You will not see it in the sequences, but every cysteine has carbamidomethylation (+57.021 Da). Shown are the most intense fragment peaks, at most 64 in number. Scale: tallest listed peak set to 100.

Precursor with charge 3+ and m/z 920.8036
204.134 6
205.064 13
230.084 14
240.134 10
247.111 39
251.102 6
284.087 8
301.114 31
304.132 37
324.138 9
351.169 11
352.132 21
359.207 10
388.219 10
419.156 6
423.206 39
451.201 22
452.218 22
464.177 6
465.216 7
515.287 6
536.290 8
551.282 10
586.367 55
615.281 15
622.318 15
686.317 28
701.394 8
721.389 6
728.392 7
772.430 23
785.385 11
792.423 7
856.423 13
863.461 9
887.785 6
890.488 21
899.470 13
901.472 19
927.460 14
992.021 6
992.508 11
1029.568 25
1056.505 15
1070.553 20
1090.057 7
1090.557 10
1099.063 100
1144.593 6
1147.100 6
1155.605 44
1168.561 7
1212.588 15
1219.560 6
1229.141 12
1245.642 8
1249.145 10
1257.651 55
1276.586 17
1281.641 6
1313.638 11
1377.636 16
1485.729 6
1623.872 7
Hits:
1) VM(ox)GFIGGTSDRPAPITDKEADAILNR (99%)
Mass error: -0.8 ppm
Matched intensity: 63%
Cleavages seen: 16 of 25
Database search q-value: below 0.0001
Organism: Aliivibrio salmonicida
Precursor neutral mass: 2759.389 Da
Residues whose order the peaks leave open: G7-D10, P12-A13, P14-I15, A22-R26
Fragment matches:
586.367	y5
701.394	y6 +D
772.430	y7 +A
901.472	y8 +E
1029.568	y9 +K
515.287	y9++
1144.593	y10 +D
1245.642	y11 +T
728.392	y13++ +PI
1623.872	y15 +PA
890.488	y16++ +R
1070.553	y20++
1099.063	y21++ +G
1155.605	y22++ +I
1229.141	y23++ +F
1257.651	y24++ +G
887.785	y25+++ +M(ox)
247.111	b2 +VM(ox)
304.132	b3 +G
451.201	b4 +F
1090.057	y21-H2O++
1090.557	y21-NH3++
1147.100	y22-NH3++
1249.145	y24-NH3++
240.134	b3-CH4SO
423.206	a4
899.470	precursor-CH4SO+++
205.064	int M(ox)G
352.132	int M(ox)GF
465.216	int M(ox)GFI
Likely also present: NADYTGYEAAVAYTM(ox)GK/2 at m/z 920.91, with y2 204.134, b3 301.114, y3 351.169, y4 452.218, b4 464.177, y5 615.281, y6 686.317, y7 785.385, y8 856.423, y9 927.460, y10 1056.505, y11 1219.560, y12 1276.586, y13 1377.636

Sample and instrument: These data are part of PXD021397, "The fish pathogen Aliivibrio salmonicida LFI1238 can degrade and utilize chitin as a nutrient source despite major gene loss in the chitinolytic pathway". Organism(s): Aliivibrio salmonicida LFI1238. Sample conditions: strain: LFI1238; medium: minimal medium with 1% beta-chitin as sole carbon source; time: mid-exponential phase. The proteins were cleaved with trypsin. Setup: Q Exactive, HCD.